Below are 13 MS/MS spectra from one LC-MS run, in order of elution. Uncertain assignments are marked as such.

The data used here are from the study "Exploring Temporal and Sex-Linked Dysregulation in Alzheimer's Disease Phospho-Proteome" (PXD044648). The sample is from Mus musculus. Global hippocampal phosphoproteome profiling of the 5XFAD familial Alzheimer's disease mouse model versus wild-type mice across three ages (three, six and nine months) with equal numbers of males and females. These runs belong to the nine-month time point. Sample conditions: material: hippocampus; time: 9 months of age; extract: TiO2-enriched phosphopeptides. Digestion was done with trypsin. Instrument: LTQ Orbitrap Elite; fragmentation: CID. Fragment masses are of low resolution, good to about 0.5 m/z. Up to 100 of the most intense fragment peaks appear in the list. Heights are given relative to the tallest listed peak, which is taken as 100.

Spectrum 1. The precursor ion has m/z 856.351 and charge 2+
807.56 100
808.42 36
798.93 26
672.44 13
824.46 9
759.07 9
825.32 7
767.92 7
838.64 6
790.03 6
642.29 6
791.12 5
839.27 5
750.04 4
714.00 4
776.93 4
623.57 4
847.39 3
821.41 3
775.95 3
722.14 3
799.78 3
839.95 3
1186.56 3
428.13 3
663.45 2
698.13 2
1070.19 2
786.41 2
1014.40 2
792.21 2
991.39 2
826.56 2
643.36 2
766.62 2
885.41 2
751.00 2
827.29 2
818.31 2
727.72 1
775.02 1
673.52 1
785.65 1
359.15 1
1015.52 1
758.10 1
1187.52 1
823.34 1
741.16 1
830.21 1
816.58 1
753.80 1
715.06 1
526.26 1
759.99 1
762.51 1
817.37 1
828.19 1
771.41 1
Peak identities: y5 (642.29) | y8 (1014.40) | y10 (1186.56) | b6 (698.13) | b9 (1070.19) | b4-H3PO4 (428.13) | precursor-H3PO4 2+ (807.56) | precursor-H2O 2+ (847.39) | y5 isotope (643.36) | y8 isotope (1015.52) | y10 isotope (1187.52)
Assignment: SRDS[Phospho]GDENEPIQER
Reliability: 70%
Competing matches: S[Phospho]RDSGDENEPIQER - 10%
Positional isomers that this scan does not fully resolve.
Measured neutral mass: 1710.687 Da

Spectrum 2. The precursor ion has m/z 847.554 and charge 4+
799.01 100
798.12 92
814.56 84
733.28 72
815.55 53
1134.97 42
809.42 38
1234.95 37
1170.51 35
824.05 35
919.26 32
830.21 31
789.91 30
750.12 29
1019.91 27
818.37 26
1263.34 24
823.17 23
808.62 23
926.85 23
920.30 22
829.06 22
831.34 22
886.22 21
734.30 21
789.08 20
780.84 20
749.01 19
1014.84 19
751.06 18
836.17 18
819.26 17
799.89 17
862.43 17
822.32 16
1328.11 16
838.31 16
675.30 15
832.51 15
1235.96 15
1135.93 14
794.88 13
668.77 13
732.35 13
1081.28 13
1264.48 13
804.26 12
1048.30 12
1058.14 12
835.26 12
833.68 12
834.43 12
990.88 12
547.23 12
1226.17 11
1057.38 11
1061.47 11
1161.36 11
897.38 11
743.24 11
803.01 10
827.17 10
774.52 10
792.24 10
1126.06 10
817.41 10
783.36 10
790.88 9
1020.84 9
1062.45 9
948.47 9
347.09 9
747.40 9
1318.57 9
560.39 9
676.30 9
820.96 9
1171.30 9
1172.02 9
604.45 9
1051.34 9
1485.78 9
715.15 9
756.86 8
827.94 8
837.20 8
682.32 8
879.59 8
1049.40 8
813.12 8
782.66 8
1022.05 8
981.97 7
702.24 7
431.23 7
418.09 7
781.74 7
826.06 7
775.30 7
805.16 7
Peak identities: y3 (347.09) | y4 (418.09) | y5 (547.23) | y7 (733.28) | y9 (919.26) | y10 (1048.30) | y11 2+ (560.39) | y17 2+ (897.38) | b11 2+ (668.77) | b13 2+ (798.12) | b15 2+ (926.85) | b17 2+ (1019.91) | b19 2+ (1134.97) | b20 2+ (1170.51) | b21 2+ (1234.95) | b22 2+ (1263.34) | b23 2+ (1328.11) | b26 2+ (1485.78) | b13-H3PO4 2+ (749.01) | b14-H3PO4 2+ (813.12) | y8 or b14 2+ (862.43) | precursor-H3PO4 4+ (823.17) | y7 isotope (734.30) | y9 isotope (920.30) | y10 isotope (1049.40)
Assignment: EGS[Phospho]S[Phospho]EKDEGEQEEEEGETEAEGEGEEAEAK
Reliability: 99%
Measured neutral mass: 3386.187 Da

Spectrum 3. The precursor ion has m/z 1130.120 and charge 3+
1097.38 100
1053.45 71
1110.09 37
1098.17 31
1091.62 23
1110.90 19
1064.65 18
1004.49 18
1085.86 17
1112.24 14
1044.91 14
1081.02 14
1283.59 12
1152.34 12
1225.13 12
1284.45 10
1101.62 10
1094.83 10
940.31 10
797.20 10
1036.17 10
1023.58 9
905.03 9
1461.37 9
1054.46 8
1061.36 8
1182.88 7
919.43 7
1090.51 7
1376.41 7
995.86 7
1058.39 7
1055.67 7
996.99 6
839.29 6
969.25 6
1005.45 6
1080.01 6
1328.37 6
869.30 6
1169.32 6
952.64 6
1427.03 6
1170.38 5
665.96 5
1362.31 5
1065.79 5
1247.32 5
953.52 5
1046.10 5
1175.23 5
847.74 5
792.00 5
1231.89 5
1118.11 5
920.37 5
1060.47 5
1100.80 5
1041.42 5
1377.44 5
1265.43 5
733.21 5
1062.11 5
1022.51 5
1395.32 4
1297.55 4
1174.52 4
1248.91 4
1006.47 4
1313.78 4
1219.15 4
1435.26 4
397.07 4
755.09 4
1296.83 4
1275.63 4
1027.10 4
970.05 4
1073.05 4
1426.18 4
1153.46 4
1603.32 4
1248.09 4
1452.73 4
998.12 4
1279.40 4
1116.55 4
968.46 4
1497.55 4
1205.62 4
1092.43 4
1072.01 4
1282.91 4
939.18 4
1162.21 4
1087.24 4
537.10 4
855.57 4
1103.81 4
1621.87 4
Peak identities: y7 (869.30) | y8 (1036.17) | y15 2+ (905.03) | y16 2+ (969.25) | y18 2+ (1053.45) | y19 2+ (1110.09) | y20 2+ (1174.52) | y21 2+ (1225.13) | y22 2+ (1275.63) | y25 2+ (1461.37) | b4 (397.07) | b8 (839.29) | b9 (940.31) | b10 (1041.42) | b12 (1283.59) | y19-H3PO4 2+ (1061.36) | b11-H2O (1152.34) | y18-H3PO4 2+ or y17 2+ (1004.49) | precursor-H3PO4 3+ (1097.38) | b12 isotope (1284.45)
Assignment: [Gln->pyro-Glu]-QADVADQQTTELPAENGETENQS[Phospho]PAS[Phospho]EEEK
Reliability: 90%
Competing matches: [Gln->pyro-Glu]-QADVADQQTTELPAENGET[Phospho]ENQSPAS[Phospho]EEEK - 5%
Positional isomers that this scan does not fully resolve.
Measured neutral mass: 3387.338 Da

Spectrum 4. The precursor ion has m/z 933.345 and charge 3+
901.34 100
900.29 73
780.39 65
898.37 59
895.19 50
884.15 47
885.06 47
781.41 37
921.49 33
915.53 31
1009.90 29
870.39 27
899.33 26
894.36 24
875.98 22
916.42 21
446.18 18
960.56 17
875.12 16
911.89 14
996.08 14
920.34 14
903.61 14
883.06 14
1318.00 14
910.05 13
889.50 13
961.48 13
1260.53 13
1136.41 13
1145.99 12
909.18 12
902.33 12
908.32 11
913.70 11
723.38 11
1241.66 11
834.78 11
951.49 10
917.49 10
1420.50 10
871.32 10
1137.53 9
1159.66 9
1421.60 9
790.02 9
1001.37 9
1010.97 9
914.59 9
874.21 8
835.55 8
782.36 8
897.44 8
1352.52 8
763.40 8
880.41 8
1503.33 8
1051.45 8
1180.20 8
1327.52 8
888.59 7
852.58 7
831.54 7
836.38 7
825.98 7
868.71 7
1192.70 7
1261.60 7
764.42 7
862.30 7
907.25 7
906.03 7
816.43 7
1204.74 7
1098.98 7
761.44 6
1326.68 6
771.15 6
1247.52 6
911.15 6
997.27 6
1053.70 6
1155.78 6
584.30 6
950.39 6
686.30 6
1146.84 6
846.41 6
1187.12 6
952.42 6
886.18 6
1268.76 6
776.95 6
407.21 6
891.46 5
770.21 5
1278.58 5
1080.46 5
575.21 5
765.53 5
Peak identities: y3 (407.21) | y6 (723.38) | y7 (780.39) | y10 (1051.45) | y15 2+ (834.78) | b5 (575.21) | b13 (1503.33) | b15 2+ (874.21) | b17 2+ (960.56) | b18 2+ (1009.90) | b21 2+ (1145.99) | b24 2+ (1326.68) | y7-NH3 (763.40) | b6-H2O (686.30) | b16-H3PO4 2+ (883.06) | b17-H2O 2+ (951.49) | y7 isotope (781.41)
Assignment: NEEDSEGS[Phospho]SDEDEDEDGVGNTTFLK
Reliability: 55%
Competing matches: NEEDSEGSS[Phospho]DEDEDEDGVGNTTFLK - 25%; NEEDS[Phospho]EGSSDEDEDEDGVGNTTFLK - 15%
Positional isomers that this scan does not fully resolve.
Measured neutral mass: 2797.013 Da

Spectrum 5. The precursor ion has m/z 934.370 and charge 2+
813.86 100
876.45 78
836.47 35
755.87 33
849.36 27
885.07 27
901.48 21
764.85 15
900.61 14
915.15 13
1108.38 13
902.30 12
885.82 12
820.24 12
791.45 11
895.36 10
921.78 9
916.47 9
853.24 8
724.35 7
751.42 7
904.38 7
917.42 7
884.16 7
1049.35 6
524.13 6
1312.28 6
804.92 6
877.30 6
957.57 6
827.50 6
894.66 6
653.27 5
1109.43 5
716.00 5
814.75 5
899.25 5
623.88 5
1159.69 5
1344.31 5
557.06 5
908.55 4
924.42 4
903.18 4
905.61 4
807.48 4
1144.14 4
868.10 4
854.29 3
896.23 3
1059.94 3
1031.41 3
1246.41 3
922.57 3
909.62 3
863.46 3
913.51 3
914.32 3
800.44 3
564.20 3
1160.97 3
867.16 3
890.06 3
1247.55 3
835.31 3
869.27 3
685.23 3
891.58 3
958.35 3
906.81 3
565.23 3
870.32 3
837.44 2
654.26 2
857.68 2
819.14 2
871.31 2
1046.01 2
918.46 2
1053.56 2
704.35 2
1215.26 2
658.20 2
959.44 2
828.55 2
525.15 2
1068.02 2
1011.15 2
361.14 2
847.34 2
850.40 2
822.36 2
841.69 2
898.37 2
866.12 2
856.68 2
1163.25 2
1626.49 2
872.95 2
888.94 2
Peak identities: y2 (361.14) | y3 (524.13) | y4 (653.27) | y5 (724.35) | y6 (853.24) | y7 (924.42) | y9 (1108.38) | y13 (1626.49) | y13 2+ (813.86) | y14 2+ (849.36) | b12 (1215.26) | y6-H2O (835.31) | y13-H3PO4 2+ (764.85) | b13-H3PO4 (1246.41) | precursor-H3PO4 2+ (885.82) | y3 isotope (525.15) | y4 isotope (654.26) | y6 isotope (854.29) | y9 isotope (1109.43) | b13-H3PO4 isotope (1247.55)
Assignment: VAAPSS[Phospho]S[Phospho]PSAEAEYWR
Reliability: 40%
Competing matches: VAAPS[Phospho]SS[Phospho]PSAEAEYWR - 40%; VAAPS[Phospho]S[Phospho]SPSAEAEYWR - 15%
Positional isomers that this scan does not fully resolve.
Measured neutral mass: 1866.725 Da

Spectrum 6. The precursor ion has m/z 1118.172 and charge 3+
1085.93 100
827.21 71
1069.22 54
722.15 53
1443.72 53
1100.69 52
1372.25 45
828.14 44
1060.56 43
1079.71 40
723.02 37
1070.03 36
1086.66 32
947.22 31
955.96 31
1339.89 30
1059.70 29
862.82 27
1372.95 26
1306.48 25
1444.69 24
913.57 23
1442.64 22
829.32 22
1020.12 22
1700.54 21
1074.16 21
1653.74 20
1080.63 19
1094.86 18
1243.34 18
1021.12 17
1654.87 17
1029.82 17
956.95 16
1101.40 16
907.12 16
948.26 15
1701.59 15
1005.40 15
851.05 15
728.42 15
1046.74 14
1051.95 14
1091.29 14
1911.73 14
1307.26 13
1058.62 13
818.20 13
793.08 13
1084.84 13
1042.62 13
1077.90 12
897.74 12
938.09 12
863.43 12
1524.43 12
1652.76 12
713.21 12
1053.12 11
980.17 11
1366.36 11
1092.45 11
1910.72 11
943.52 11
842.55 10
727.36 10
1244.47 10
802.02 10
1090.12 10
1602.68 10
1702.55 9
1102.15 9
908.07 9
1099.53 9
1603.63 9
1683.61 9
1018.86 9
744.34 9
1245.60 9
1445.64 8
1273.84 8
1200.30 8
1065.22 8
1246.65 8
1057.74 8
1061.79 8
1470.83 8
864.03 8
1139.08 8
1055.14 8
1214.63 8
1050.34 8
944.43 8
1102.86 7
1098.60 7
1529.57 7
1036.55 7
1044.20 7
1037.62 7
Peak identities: y6 (727.36) | y8 (943.52) | y9 (1058.62) | y13 (1442.64) | y15 (1652.76) | y15 2+ (827.21) | y16 2+ (862.82) | y20 2+ (1091.29) | y24 2+ (1339.89) | b10 (1005.40) | b16 (1700.54) | b16 2+ (851.05) | b18 (1910.72) | b18 2+ (955.96) | b20 2+ (1055.14) | b21 2+ (1098.60) | b16-H3PO4 (1602.68) | b16-H3PO4 2+ (802.02) | b18-H3PO4 2+ (907.12) | b22-H2O 2+ (1139.08) | precursor-H3PO4 3+ (1085.93) | y8 isotope (944.43) | b16-H3PO4 isotope (1603.63) | b16 isotope (1701.59) | b18 isotope (1911.73)
Assignment: LDGETASDSES[Phospho]RAETAPLPTSVDDTPEVLNR
Reliability: 55%
Competing matches: LDGETAS[Phospho]DSESRAETAPLPTSVDDTPEVLNR - 10%; LDGETASDS[Phospho]ESRAETAPLPTSVDDTPEVLNR - 10%; LDGET[Phospho]ASDSESRAETAPLPTSVDDTPEVLNR - 10%
Positional isomers that this scan does not fully resolve.
Measured neutral mass: 3351.494 Da

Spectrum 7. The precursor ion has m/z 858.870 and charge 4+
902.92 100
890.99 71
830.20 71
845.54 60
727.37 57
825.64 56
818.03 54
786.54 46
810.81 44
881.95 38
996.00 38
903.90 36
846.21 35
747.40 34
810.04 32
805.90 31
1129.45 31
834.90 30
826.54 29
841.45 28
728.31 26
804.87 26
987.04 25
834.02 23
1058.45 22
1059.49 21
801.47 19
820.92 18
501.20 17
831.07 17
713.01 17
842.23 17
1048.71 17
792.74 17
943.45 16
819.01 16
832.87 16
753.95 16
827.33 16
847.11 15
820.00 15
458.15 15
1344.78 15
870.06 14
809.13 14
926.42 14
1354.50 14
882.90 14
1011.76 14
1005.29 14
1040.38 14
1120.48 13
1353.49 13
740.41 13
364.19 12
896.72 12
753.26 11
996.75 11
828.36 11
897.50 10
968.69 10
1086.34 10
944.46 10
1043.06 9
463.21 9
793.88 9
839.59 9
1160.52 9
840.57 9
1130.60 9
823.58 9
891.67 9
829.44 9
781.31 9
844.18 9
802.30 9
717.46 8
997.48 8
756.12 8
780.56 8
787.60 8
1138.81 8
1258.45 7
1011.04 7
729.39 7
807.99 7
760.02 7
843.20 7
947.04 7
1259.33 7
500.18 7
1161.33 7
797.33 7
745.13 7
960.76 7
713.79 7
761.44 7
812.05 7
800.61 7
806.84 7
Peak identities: y4 (501.20) | y6 (727.37) | y8 (943.45) | y9 (1058.45) | b13 2+ (740.41) | b14 2+ (804.87) | b16 2+ (890.99) | b18 2+ (996.00) | y8-NH3 (926.42) | b16-H2O 2+ (881.95) | b18-H3PO4 2+ (947.04) | b21-H2O 2+ (1129.45) | b25 2+ or b26-H3PO4 2+ (1353.49) | y6 isotope (728.31) | y8 isotope (944.46)
Assignment: LDGETAS[Phospho]DSES[Phospho]RAETAPLPTSVDDTPEVLNR
Reliability: 20%
Competing matches: LDGETAS[Phospho]DS[Phospho]ESRAETAPLPTSVDDTPEVLNR - 15%; LDGET[Phospho]ASDSES[Phospho]RAETAPLPTSVDDTPEVLNR - 15%; LDGET[Phospho]ASDS[Phospho]ESRAETAPLPTSVDDTPEVLNR - 15%
Positional isomers that this scan does not fully resolve.
Measured neutral mass: 3431.451 Da

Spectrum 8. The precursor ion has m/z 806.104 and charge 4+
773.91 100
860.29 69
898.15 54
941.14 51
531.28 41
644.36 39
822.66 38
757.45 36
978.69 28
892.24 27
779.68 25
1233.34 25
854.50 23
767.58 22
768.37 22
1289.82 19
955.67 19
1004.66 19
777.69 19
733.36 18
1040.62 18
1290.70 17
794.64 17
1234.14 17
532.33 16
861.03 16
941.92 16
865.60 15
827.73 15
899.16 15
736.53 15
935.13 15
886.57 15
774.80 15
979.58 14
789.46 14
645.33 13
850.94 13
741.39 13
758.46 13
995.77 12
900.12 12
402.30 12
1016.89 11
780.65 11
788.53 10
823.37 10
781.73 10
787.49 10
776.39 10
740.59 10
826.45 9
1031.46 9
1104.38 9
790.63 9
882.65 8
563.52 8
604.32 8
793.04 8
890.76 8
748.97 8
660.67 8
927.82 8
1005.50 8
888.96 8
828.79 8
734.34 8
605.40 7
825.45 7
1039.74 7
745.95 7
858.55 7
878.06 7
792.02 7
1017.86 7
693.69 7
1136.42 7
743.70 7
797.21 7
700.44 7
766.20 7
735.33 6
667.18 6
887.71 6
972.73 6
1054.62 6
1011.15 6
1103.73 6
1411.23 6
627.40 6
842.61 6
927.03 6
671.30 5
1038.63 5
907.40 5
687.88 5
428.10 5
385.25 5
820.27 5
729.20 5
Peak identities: y3 (402.30) | y4 (531.28) | y5 (644.36) | y6 (757.45) | y7 (886.57) | y13 2+ (793.04) | y15 2+ (941.14) | b12 2+ (671.30) | b17 2+ (1004.66) | b19 2+ (1104.38) | b19 3+ (736.53) | b21 2+ (1233.34) | b21 3+ (822.66) | b22 2+ (1289.82) | b22 3+ (860.29) | b23 3+ (898.15) | b25 3+ (978.69) | y3-NH3 (385.25) | b17-H3PO4 2+ (955.67) | y4 isotope (532.33) | y5 isotope (645.33) | y6 isotope (758.46) | y7 isotope (887.71)
Assignment: SVVNS[Phospho]PHHSTQSDT[Phospho]C[Carbamidomethyl]PLAQEEILEINR
Reliability: 15%
Competing matches: S[Phospho]VVNS[Phospho]PHHSTQSDTC[Carbamidomethyl]PLAQEEILEINR - 15%; SVVNS[Phospho]PHHS[Phospho]TQSDTC[Carbamidomethyl]PLAQEEILEINR - 15%; SVVNS[Phospho]PHHSTQS[Phospho]DTC[Carbamidomethyl]PLAQEEILEINR - 10%
Positional isomers that this scan does not fully resolve.
Measured neutral mass: 3220.387 Da

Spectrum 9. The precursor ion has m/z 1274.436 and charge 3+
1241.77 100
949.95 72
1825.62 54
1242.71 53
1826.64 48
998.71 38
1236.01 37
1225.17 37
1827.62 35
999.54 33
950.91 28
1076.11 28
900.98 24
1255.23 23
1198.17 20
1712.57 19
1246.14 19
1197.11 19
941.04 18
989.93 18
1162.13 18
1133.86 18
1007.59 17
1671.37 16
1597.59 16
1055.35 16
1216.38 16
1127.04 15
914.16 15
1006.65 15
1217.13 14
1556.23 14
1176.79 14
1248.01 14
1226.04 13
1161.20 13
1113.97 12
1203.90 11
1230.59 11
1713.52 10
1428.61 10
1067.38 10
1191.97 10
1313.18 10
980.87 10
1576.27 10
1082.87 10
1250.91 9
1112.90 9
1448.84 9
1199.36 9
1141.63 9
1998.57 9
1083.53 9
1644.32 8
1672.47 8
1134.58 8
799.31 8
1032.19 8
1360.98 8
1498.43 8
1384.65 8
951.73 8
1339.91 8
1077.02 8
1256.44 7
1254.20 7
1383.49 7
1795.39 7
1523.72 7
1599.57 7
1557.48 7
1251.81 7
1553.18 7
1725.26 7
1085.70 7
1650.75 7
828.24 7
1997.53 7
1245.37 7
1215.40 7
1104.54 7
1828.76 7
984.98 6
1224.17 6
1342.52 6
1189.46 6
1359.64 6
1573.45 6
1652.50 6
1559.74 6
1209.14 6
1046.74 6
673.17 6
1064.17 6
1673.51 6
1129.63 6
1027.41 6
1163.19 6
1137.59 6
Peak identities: y5 (673.17) | y9 (1198.17) | y10 (1313.18) | y14 (1671.37) | y17 2+ (998.71) | y18 2+ (1055.35) | y19 2+ (1112.90) | b12 (1383.49) | b13 (1498.43) | b14 (1597.59) | b14 2+ (799.31) | b15 (1712.57) | b16 (1825.62) | b19 2+ (1076.11) | b20 2+ (1133.86) | b21 2+ (1162.13) | b23 2+ (1255.23) | y10-H3PO4 (1215.40) | y14-H3PO4 (1573.45) | b23-H2O 2+ (1246.14) | b25-H2O 2+ (1360.98) | y17-H3PO4 2+ or y16 2+ (949.95) | y17-H2O 2+ or y27-H3PO4 3+ (989.93) | precursor-H3PO4 3+ (1241.77) | y9 isotope (1199.36) | b12 isotope (1384.65) | b15 isotope (1713.52) | b16 isotope (1826.64)
Assignment: FSEMM[Oxidation]DHMGGDEDVDLPEVDGADDDS[Phospho]QDS[Phospho]DDEK
Reliability: 35%
Competing matches: FSEM[Oxidation]MDHMGGDEDVDLPEVDGADDDS[Phospho]QDS[Phospho]DDEK - 35%; FSEMMDHM[Oxidation]GGDEDVDLPEVDGADDDS[Phospho]QDS[Phospho]DDEK - 30%
Positional isomers that this scan does not fully resolve.
Measured neutral mass: 3820.286 Da

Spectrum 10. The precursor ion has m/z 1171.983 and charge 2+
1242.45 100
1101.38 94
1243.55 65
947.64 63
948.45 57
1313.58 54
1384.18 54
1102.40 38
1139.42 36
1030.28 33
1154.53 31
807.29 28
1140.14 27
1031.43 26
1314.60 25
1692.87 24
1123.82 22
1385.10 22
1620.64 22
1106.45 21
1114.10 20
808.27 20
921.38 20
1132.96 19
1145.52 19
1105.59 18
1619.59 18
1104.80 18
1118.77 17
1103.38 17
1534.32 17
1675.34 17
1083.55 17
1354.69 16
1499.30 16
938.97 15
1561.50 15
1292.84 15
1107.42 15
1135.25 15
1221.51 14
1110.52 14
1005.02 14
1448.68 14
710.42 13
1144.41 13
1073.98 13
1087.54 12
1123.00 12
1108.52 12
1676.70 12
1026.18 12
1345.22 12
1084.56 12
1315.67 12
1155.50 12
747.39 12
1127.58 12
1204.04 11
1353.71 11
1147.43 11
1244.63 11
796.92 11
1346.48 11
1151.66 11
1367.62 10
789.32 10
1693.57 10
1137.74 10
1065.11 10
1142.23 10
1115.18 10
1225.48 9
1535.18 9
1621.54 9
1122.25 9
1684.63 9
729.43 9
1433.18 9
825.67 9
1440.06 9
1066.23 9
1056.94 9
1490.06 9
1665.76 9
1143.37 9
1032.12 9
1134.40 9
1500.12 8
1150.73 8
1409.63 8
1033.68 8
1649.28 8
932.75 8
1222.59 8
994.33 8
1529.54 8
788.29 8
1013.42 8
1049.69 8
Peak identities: y10 (1145.52) | y11 (1242.45) | y12 (1313.58) | y14 (1529.54) | b10 (1030.28) | b11 (1101.38) | b15 (1561.50) | y11-H3PO4 (1144.41) | b10-NH3 (1013.42) | precursor-H3PO4 2+ (1123.00) | b10 isotope (1031.43) | b11 isotope (1102.40) | y11 isotope (1243.55) | y12 isotope (1314.60)
Assignment: EPAEGNESSEAPS[Phospho]PVNAMNSFV
Reliability: 90%
Measured neutral mass: 2341.951 Da

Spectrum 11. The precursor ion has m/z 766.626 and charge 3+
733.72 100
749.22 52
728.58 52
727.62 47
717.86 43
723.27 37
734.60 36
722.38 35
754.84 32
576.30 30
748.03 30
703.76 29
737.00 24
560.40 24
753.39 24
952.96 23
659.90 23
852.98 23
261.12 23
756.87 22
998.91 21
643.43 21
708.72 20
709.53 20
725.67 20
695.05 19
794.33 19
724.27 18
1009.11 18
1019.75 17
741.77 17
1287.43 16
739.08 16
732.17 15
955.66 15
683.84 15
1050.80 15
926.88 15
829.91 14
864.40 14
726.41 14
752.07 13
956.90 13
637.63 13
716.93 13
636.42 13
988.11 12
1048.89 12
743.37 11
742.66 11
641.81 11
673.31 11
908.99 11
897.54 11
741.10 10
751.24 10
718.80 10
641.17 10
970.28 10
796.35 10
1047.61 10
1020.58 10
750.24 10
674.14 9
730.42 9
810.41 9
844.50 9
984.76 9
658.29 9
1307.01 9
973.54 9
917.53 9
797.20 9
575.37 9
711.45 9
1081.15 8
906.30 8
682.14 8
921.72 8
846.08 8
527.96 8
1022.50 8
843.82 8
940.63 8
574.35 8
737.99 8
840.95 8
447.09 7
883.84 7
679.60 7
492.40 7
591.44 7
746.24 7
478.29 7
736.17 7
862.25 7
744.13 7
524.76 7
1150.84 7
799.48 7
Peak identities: y3 (261.12) | y4 (447.09) | y6 (723.27) | y7 (794.33) | y9 (1022.50) | y11 2+ (641.81) | y17 2+ (952.96) | b10 2+ (574.35) | y15-H2O 2+ (843.82) | b13-H3PO4 2+ (703.76) | b18-H3PO4 2+ (998.91) | y5 or y10 2+ (576.30) | y15 2+ or b15-H2O 2+ (852.98) | precursor-H3PO4 3+ (733.72) | y6 isotope (724.27)
Assignment: S[Phospho]PESLSS[Phospho]PAMEDLAM[Oxidation]EWGGK
Reliability: 30%
Competing matches: S[Phospho]PES[Phospho]LSSPAMEDLAM[Oxidation]EWGGK - 25%; S[Phospho]PESLS[Phospho]SPAMEDLAM[Oxidation]EWGGK - 20%
Positional isomers that this scan does not fully resolve.
Measured neutral mass: 2296.856 Da

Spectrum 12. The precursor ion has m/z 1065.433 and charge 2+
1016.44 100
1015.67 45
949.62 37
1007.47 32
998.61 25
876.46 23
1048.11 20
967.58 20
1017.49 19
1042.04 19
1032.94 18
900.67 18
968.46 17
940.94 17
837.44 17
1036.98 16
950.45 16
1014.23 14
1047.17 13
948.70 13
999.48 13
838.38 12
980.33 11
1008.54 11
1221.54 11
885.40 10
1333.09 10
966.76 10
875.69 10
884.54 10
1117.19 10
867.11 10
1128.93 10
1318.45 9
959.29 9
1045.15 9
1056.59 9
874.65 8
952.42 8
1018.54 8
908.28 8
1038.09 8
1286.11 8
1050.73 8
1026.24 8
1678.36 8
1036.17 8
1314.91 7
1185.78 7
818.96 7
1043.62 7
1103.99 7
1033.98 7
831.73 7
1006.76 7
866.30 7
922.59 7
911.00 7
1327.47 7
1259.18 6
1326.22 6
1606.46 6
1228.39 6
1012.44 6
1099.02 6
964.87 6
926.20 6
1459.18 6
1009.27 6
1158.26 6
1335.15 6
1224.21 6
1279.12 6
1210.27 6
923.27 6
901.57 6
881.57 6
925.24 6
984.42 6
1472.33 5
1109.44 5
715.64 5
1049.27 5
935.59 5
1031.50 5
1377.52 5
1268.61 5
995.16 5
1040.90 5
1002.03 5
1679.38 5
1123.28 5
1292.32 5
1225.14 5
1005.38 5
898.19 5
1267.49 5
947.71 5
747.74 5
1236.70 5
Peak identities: no assignments
Assignment: no confident match
Measured neutral mass: 2128.851 Da

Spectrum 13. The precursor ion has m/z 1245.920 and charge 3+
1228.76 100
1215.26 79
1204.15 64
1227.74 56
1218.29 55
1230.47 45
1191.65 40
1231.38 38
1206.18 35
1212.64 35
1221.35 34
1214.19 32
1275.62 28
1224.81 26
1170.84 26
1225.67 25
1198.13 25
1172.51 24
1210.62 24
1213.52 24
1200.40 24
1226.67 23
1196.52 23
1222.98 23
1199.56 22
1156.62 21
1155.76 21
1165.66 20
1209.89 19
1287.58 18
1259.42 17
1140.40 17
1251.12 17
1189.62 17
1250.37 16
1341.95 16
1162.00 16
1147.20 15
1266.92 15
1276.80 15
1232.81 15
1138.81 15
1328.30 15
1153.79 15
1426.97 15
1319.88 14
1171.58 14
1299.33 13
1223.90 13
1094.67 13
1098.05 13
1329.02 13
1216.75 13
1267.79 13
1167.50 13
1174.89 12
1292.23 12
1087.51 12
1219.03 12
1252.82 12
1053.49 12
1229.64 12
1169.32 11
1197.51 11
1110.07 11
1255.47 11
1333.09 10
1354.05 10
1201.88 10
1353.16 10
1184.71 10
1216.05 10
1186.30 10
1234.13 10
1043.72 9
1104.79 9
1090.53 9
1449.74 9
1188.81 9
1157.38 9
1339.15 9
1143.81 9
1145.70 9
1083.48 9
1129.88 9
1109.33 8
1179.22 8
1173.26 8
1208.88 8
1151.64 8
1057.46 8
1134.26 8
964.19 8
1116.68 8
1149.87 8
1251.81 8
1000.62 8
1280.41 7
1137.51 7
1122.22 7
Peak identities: no assignments
Assignment: not identified
Measured neutral mass: 3734.738 Da